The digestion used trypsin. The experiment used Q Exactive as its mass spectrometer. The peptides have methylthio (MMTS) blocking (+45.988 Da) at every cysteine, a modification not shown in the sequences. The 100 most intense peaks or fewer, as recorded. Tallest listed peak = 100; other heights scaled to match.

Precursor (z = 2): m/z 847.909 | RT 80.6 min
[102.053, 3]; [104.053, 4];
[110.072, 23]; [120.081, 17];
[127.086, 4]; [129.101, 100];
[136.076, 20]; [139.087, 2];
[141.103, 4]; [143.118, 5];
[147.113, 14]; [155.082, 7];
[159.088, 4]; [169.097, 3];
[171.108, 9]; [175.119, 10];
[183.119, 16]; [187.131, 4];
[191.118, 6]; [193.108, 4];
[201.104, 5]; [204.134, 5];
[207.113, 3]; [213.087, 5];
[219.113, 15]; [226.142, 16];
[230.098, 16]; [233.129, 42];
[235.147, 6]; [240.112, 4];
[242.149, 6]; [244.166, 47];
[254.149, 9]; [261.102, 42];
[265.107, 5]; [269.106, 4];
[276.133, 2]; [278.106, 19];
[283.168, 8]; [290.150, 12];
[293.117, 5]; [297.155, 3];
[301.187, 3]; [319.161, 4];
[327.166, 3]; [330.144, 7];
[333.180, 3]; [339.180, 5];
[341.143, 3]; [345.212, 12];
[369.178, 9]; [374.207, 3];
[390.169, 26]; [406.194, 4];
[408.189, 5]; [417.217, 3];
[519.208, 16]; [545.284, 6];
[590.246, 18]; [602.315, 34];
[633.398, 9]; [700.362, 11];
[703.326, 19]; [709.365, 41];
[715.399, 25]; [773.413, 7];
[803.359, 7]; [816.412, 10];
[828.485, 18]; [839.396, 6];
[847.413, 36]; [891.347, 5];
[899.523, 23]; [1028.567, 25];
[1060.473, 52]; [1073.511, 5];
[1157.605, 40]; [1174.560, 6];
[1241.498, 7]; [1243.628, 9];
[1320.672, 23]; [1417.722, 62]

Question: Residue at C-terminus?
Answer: K (lysine).

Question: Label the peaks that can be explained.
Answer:
mz,ion
129.101,y1-H2O
136.076,imm Y
147.113,y1
242.149,internal LGA
244.166,y2
345.212,y3
390.169,internal PYE
519.208,internal PYEE
590.246,internal PYEEA
602.315,y6
700.362,y13-H2O^2
703.326,internal PYEEAL
709.365,y13^2
715.399,y7
773.413,y14^2
828.485,y8
839.396,precursor-NH3^2
899.523,y9
1028.567,y10
1157.605,y11
1320.672,y12
1417.722,y13

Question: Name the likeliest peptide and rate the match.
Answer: CKPYEEALLGAETPK
P(correct): 0.99

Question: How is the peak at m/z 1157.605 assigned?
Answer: Peak at m/z 1157.605, assigned y11: the last 11 residues (EEALLGAETPK), charge 1+.